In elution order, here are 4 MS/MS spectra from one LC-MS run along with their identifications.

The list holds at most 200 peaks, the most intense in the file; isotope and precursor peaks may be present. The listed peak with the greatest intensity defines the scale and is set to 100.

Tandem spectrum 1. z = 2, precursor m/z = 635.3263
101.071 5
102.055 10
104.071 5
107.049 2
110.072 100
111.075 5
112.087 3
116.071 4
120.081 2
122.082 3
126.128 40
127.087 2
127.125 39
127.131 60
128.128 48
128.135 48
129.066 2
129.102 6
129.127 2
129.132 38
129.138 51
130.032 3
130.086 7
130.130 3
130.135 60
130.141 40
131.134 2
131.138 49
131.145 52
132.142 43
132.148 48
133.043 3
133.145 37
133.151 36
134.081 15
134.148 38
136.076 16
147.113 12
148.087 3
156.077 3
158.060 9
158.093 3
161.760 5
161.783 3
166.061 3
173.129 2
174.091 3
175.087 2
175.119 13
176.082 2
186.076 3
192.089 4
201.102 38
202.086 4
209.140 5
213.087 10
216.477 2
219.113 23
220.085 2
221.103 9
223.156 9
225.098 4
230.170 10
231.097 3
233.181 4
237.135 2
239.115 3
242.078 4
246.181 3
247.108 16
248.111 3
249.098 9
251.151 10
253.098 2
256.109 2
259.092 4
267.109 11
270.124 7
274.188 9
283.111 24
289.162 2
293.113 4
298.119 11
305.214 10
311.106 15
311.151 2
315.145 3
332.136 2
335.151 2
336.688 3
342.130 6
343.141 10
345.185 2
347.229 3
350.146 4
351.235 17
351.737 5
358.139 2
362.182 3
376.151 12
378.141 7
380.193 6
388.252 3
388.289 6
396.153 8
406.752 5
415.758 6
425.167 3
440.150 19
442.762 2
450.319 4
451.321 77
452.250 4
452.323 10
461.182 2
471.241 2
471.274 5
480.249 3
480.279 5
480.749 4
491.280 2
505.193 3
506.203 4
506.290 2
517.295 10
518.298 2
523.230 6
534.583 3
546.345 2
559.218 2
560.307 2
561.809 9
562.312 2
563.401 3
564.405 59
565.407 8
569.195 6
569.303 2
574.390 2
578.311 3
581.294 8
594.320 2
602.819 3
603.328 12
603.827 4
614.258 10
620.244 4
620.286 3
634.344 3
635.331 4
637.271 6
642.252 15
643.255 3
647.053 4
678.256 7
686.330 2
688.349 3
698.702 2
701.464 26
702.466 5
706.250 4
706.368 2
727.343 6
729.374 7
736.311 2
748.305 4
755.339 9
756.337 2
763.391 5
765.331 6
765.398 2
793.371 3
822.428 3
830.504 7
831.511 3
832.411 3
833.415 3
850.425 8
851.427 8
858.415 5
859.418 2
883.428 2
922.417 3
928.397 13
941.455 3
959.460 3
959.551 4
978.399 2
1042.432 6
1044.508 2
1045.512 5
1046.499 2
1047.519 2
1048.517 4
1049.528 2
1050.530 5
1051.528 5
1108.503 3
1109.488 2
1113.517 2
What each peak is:
| m/z | ion |
|---|---|
| 451.321 | y1+ +K(tmtpro) |
| 564.405 | y2+ +L |
| 701.464 | y3+ +H |
| 830.504 | y4+ +E |
| 415.758 | y4++ |
| 959.551 | y5+ +E |
| 480.279 | y5++ |
| 561.809 | y6++ +Y |
| 311.106 | b2+ +M(ox)Y |
| 440.150 | b3+ +E |
| 569.195 | b4+ +E |
| 706.250 | b5+ +H |
| 406.752 | y4-H2O++ |
| 471.274 | y5-H2O++ |
| 247.108 | b2-CH4SO+ |
| 376.151 | b3-CH4SO+ |
| 505.193 | b4-CH4SO+ |
| 642.252 | b5-CH4SO+ |
| 755.339 | b6-CH4SO+ |
| 283.111 | a2+ |
| 678.256 | a5+ |
| 603.328 | prec-CH4SO++ |
| 635.331 | prec++ |
| 362.182 | internal EHL-H2O |
| 378.141 | internal EEH-H2O |
| 380.193 | internal EHL |
| 396.153 | internal EEH |
| 559.218 | internal YEEH |
| 102.055 | immonium E |
| 110.072 | immonium H |
| 136.076 | immonium Y |
| 305.214 | intact tag |
| 126.128 | reporter ion |
| 127.125 | reporter ion |
| 127.131 | reporter ion |
| 128.128 | reporter ion |
| 128.135 | reporter ion |
| 129.127 | reporter ion |
| 129.132 | reporter ion |
| 129.138 | reporter ion |
| 130.130 | reporter ion |
| 130.135 | reporter ion |
| 130.141 | reporter ion |
| 131.134 | reporter ion |
| 131.138 | reporter ion |
| 131.145 | reporter ion |
| 132.142 | reporter ion |
| 132.148 | reporter ion |
| 133.145 | reporter ion |
| 133.151 | reporter ion |
| 134.148 | reporter ion |
| 111.075 | immonium H isotope |
| 248.111 | b2-CH4SO+ isotope |
| 452.323 | y1+ isotope |
| 562.312 | y6++ isotope |
| 565.407 | y2+ isotope |
| 603.827 | prec-CH4SO++ isotope |
| 643.255 | b5-CH4SO+ isotope |
| 702.466 | y3+ isotope |
| 756.337 | b6-CH4SO+ isotope |
| 831.511 | y4+ isotope |
Matches:
* M(ox)YEEHLK(tmtpro) - very high

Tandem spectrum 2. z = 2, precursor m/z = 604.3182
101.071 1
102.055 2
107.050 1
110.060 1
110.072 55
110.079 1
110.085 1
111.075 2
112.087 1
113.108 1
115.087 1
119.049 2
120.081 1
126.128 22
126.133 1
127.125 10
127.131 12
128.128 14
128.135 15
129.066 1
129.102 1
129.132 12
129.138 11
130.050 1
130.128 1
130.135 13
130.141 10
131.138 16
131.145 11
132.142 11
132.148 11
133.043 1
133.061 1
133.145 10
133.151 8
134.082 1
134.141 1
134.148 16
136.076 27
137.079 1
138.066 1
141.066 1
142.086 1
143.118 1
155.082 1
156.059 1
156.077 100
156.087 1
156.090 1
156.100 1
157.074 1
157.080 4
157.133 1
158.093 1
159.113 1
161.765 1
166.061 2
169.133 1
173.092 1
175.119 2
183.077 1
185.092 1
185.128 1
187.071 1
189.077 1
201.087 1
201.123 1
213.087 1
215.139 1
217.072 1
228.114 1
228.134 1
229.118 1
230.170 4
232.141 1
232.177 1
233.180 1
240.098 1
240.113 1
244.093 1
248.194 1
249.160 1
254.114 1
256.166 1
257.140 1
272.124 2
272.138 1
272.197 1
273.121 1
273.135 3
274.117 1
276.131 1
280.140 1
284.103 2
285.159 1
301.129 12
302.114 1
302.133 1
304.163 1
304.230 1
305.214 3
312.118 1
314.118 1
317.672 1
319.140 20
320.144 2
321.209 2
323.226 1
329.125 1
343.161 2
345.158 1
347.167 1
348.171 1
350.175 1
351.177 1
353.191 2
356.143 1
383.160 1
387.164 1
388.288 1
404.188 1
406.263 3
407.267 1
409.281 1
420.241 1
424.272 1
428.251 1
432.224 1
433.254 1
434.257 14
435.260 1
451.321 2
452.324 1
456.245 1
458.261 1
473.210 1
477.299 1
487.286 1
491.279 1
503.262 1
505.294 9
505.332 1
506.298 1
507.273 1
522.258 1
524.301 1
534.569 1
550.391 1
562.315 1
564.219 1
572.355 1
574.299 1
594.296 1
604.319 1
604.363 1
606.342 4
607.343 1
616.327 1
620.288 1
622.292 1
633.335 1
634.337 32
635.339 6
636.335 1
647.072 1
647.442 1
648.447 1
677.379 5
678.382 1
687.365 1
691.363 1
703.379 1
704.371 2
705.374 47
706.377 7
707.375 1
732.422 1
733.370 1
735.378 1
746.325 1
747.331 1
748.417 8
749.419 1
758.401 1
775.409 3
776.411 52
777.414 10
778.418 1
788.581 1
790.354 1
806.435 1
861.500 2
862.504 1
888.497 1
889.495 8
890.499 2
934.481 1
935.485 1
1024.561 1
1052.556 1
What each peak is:
| m/z | ion |
|---|---|
| 156.077 | y1+ +H |
| 319.140 | y2+ +Y |
| 432.224 | y3+ +I |
| 503.262 | y4+ +A |
| 574.299 | y5+ +A |
| 434.257 | b1+ +(tmtpro)-E |
| 505.294 | b2+ +A |
| 634.337 | b3+ +E |
| 705.374 | b4+ +A |
| 776.411 | b5+ +A |
| 889.495 | b6+ +I |
| 1052.556 | b7+ +Y |
| 138.066 | y1-H2O+ |
| 301.129 | y2-H2O+ |
| 487.286 | b2-H2O+ |
| 616.327 | b3-H2O+ |
| 687.365 | b4-H2O+ |
| 758.401 | b5-H2O+ |
| 406.263 | a1+ |
| 477.299 | a2+ |
| 606.342 | a3+ |
| 677.379 | a4+ |
| 748.417 | a5+ |
| 861.500 | a6+ |
| 1024.561 | a7+ |
| 604.319 | prec++ |
| 157.133 | internal AI-CO |
| 173.092 | internal AE-CO |
| 183.077 | internal AE-H2O |
| 185.128 | internal AI |
| 201.087 | internal AE |
| 254.114 | internal AEA-H2O |
| 256.166 | internal AAI |
| 272.124 | internal AEA |
| 343.161 | internal AEAA |
| 102.055 | immonium E |
| 110.072 | immonium H |
| 136.076 | immonium Y |
| 305.214 | intact tag |
| 126.128 | reporter ion |
| 126.133 | reporter ion |
| 127.125 | reporter ion |
| 127.131 | reporter ion |
| 128.128 | reporter ion |
| 128.135 | reporter ion |
| 129.132 | reporter ion |
| 129.138 | reporter ion |
| 130.128 | reporter ion |
| 130.135 | reporter ion |
| 130.141 | reporter ion |
| 131.138 | reporter ion |
| 131.145 | reporter ion |
| 132.142 | reporter ion |
| 132.148 | reporter ion |
| 133.145 | reporter ion |
| 133.151 | reporter ion |
| 134.141 | reporter ion |
| 134.148 | reporter ion |
| 111.075 | immonium H isotope |
| 137.079 | immonium Y isotope |
| 302.133 | y2-H2O+ isotope |
| 320.144 | y2+ isotope |
| 407.267 | a1+ isotope |
| 435.260 | b1+ isotope |
| 506.298 | b2+ isotope |
| 607.343 | a3+ isotope |
| 635.339 | b3+ isotope |
| 678.382 | a4+ isotope |
| 706.377 | b4+ isotope |
| 707.375 | b4+ 2nd isotope |
| 749.419 | a5+ isotope |
| 777.414 | b5+ isotope |
| 778.418 | b5+ 2nd isotope |
| 862.504 | a6+ isotope |
| 890.499 | b6+ isotope |
Matches:
* (tmtpro)-EAEAAIYH - very high

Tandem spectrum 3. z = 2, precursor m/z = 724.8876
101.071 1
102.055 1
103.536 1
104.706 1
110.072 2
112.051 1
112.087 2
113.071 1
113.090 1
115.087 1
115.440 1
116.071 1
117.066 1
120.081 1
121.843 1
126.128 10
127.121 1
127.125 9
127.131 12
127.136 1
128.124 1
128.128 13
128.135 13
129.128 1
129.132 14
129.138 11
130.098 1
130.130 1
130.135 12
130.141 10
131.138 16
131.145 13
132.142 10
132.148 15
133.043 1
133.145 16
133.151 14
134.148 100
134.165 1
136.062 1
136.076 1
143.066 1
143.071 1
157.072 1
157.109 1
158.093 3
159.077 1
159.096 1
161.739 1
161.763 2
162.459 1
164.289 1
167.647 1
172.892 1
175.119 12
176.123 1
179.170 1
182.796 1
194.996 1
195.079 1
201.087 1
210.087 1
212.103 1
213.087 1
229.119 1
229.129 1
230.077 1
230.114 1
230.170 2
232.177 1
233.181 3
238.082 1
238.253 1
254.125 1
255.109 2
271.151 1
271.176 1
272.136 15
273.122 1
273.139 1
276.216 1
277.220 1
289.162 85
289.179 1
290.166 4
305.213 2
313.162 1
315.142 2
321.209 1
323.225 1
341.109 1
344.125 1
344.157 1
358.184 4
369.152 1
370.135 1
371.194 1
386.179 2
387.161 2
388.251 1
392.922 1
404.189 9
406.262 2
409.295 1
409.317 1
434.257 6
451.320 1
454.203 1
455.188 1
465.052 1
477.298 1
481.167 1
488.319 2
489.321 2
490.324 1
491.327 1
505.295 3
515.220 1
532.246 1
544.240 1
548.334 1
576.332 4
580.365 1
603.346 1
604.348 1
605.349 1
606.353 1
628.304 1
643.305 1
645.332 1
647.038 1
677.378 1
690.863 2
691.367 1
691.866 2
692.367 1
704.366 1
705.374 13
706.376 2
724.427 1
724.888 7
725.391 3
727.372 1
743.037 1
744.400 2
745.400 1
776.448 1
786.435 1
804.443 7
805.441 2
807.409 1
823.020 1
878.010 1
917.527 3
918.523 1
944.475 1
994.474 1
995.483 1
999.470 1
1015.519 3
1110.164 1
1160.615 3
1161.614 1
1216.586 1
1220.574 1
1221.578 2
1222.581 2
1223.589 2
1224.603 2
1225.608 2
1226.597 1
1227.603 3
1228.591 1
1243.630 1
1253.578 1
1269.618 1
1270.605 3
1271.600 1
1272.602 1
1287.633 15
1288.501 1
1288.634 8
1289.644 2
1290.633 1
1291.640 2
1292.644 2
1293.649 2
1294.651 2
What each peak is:
| m/z | ion |
|---|---|
| 175.119 | y1+ +R |
| 289.162 | y2+ +N |
| 404.189 | y3+ +N(deam) |
| 532.246 | y4+ +Q |
| 645.332 | y5+ +L |
| 744.400 | y6+ +V |
| 944.475 | y8+ +AE |
| 1015.519 | y9+ +A |
| 434.257 | b1+ +(tmtpro)-E |
| 505.295 | b2+ +A |
| 576.332 | b3+ +A |
| 705.374 | b4+ +E |
| 804.443 | b5+ +V |
| 917.527 | b6+ +L |
| 1160.615 | b8+ +QN(deam) |
| 157.109 | y1-H2O+ |
| 158.093 | y1-NH3+ |
| 271.151 | y2-H2O+ |
| 272.136 | y2-NH3+ |
| 386.179 | y3-H2O+ |
| 387.161 | y3-NH3+ |
| 515.220 | y4-NH3+ |
| 628.304 | y5-NH3+ |
| 727.372 | y6-NH3+ |
| 786.435 | b5-H2O+ |
| 406.262 | a1+ |
| 477.298 | a2+ |
| 548.334 | a3+ |
| 677.378 | a4+ |
| 776.448 | a5+ |
| 724.888 | prec++ |
| 201.087 | internal AE |
| 229.119 | internal EV |
| 230.077 | internal N(deam)N |
| 371.194 | internal AAEV |
| 101.071 | immonium Q |
| 102.055 | immonium E |
| 112.087 | immonium R-NH3 |
| 305.213 | intact tag |
| 126.128 | reporter ion |
| 127.121 | reporter ion |
| 127.125 | reporter ion |
| 127.131 | reporter ion |
| 127.136 | reporter ion |
| 128.124 | reporter ion |
| 128.128 | reporter ion |
| 128.135 | reporter ion |
| 129.128 | reporter ion |
| 129.132 | reporter ion |
| 129.138 | reporter ion |
| 130.130 | reporter ion |
| 130.135 | reporter ion |
| 130.141 | reporter ion |
| 131.138 | reporter ion |
| 131.145 | reporter ion |
| 132.142 | reporter ion |
| 132.148 | reporter ion |
| 133.145 | reporter ion |
| 133.151 | reporter ion |
| 134.148 | reporter ion |
| 113.090 | immonium R-NH3 isotope |
| 159.096 | y1-NH3+ isotope |
| 176.123 | y1+ isotope |
| 273.139 | y2-NH3+ isotope |
| 290.166 | y2+ isotope |
| 706.376 | b4+ isotope |
| 725.391 | prec++ isotope |
| 745.400 | y6+ isotope |
| 805.441 | b5+ isotope |
| 918.523 | b6+ isotope |
| 1161.614 | b8+ isotope |
Matches:
* (tmtpro)-EAAEVLQN(deam)NR - very high

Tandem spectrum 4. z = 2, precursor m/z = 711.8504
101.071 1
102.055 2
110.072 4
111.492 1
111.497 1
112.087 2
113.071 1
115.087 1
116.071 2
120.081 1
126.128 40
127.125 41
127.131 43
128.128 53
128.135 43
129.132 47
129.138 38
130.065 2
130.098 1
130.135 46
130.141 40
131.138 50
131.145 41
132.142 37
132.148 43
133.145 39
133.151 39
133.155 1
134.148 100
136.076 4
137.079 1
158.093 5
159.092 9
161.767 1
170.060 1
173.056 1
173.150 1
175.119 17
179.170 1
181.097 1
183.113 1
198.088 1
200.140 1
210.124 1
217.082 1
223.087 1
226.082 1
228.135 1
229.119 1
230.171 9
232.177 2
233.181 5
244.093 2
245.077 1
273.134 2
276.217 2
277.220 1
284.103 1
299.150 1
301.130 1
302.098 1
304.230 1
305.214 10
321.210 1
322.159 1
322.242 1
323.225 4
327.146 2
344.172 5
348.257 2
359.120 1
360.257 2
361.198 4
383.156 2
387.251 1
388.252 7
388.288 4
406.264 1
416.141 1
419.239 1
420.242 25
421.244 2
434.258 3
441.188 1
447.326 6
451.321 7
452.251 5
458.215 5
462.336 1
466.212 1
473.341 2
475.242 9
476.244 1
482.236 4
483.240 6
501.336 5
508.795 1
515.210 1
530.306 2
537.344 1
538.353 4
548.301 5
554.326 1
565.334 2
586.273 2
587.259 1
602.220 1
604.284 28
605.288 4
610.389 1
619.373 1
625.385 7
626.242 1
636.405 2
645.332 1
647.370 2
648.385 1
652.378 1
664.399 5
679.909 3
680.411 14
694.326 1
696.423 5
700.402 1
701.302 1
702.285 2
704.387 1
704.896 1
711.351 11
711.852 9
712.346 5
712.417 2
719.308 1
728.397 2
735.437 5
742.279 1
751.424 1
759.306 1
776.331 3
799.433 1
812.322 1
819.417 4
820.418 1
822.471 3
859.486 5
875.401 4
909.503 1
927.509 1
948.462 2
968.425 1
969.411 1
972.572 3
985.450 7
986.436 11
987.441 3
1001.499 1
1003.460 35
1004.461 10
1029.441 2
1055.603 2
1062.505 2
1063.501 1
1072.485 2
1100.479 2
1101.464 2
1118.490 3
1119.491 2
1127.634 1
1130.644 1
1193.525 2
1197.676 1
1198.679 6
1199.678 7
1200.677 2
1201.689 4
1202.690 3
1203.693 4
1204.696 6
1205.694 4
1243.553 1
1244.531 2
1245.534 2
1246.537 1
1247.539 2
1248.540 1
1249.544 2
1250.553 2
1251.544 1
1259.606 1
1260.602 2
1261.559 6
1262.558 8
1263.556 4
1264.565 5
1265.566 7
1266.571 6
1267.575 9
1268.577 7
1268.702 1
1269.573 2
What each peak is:
| m/z | ion |
|---|---|
| 175.119 | y1+ +R |
| 361.198 | y2+ +W |
| 475.242 | y3+ +N |
| 604.284 | y4+ +E |
| 719.308 | y5+ +D |
| 776.331 | y6+ +G |
| 875.401 | y7+ +V |
| 1003.460 | y8+ +Q |
| 420.242 | b1+ +(tmtpro)-N(deam) |
| 548.301 | b2+ +Q |
| 647.370 | b3+ +V |
| 704.387 | b4+ +G |
| 819.417 | b5+ +D |
| 948.462 | b6+ +E |
| 1062.505 | b7+ +N |
| 158.093 | y1-NH3+ |
| 344.172 | y2-NH3+ |
| 458.215 | y3-NH3+ |
| 586.273 | y4-H2O+ |
| 587.259 | y4-NH3+ |
| 701.302 | y5-H2O+ |
| 702.285 | y5-NH3+ |
| 759.306 | y6-NH3+ |
| 985.450 | y8-H2O+ |
| 986.436 | y8-NH3+ |
| 619.373 | a3+ |
| 711.852 | prec++ |
| 173.056 | internal GD |
| 200.140 | internal QV-CO |
| 217.082 | internal DE-CO |
| 226.082 | internal EN-H2O |
| 228.135 | internal QV |
| 244.093 | internal EN |
| 245.077 | internal DE |
| 273.134 | internal NW-CO |
| 301.130 | internal NW |
| 302.098 | internal GDE |
| 359.120 | internal DEN |
| 416.141 | internal GDEN |
| 101.071 | immonium Q |
| 102.055 | immonium E |
| 112.087 | immonium R-NH3 |
| 159.092 | immonium W |
| 305.214 | intact tag |
| 126.128 | reporter ion |
| 127.125 | reporter ion |
| 127.131 | reporter ion |
| 128.128 | reporter ion |
| 128.135 | reporter ion |
| 129.132 | reporter ion |
| 129.138 | reporter ion |
| 130.135 | reporter ion |
| 130.141 | reporter ion |
| 131.138 | reporter ion |
| 131.145 | reporter ion |
| 132.142 | reporter ion |
| 132.148 | reporter ion |
| 133.145 | reporter ion |
| 133.151 | reporter ion |
| 133.155 | reporter ion |
| 134.148 | reporter ion |
| 421.244 | b1+ isotope |
| 476.244 | y3+ isotope |
| 605.288 | y4+ isotope |
| 820.418 | b5+ isotope |
| 987.441 | y8-NH3+ isotope |
| 1004.461 | y8+ isotope |
| 1063.501 | b7+ isotope |
Matches:
* (tmtpro)-N(deam)QVGDENWR - very high

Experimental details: Derived from Homo sapiens. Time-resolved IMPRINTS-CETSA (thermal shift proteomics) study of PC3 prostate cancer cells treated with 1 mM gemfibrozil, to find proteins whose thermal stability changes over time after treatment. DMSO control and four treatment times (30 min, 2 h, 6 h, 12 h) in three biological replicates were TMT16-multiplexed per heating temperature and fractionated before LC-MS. PC3 cells treated with gemfibrozil or DMSO, heat-challenged at several temperatures, soluble proteins digested, TMT16 labelled and pooled per temperature, fractionated offline, analysed on a Q Exactive. Sample details: strain: PC3; fraction: 18. Proteins were cut into peptides with trypsin. Instrument used: Q Exactive. Fragmentation used: HCD.